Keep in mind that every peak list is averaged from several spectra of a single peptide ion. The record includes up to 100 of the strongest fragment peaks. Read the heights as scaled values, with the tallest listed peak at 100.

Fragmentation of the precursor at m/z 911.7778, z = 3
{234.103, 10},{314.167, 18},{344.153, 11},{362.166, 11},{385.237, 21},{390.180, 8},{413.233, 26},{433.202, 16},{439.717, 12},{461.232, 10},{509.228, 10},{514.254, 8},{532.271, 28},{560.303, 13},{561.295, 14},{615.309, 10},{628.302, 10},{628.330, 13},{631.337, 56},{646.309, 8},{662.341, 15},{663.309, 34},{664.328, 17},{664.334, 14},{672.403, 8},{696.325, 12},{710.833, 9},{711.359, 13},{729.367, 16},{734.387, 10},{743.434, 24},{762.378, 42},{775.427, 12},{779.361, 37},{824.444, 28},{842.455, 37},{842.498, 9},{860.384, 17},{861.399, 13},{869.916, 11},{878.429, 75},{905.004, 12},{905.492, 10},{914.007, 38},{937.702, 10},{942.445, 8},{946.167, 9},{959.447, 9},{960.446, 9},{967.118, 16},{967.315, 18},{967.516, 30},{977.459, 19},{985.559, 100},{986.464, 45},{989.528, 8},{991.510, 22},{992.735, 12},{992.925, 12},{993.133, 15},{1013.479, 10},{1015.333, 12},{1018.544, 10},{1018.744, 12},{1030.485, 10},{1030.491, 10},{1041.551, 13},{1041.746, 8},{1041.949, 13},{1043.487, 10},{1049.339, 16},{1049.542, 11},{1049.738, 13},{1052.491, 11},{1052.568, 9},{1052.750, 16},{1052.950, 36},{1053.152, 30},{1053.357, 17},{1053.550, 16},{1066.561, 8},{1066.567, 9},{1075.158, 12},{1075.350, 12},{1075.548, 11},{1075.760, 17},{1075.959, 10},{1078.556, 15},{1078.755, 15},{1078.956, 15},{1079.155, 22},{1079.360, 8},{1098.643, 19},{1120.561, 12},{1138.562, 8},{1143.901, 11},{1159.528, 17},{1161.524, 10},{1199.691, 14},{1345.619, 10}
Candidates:
  VVDVFAMPQSGTGVSVEAVDHVFQTN 99%
Mods: none
Order taken from the database: V1-D3, P8-V14, S15-V16, D20-V22, T25-N26
Ion assignments:
ion	m/z
y2	234.103
b3	314.167
y3-18	344.153
y3	362.166
a4	385.237
b4	413.233
internal DVFA	433.202
internal VDVF	461.232
y4	509.228
b5	560.303
b6	631.337
a7	734.387
b7	762.378
y7	860.384
y7+i	861.399
y8	959.447
y8+i	960.446
y19-18^2	977.459
y19^2	986.464
y9-17	1013.479
y9	1030.491
y20-17^2	1043.487
y10	1159.528
y12	1345.619

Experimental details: Taxonomy: Zea mays. Peptide fragmentation: CID.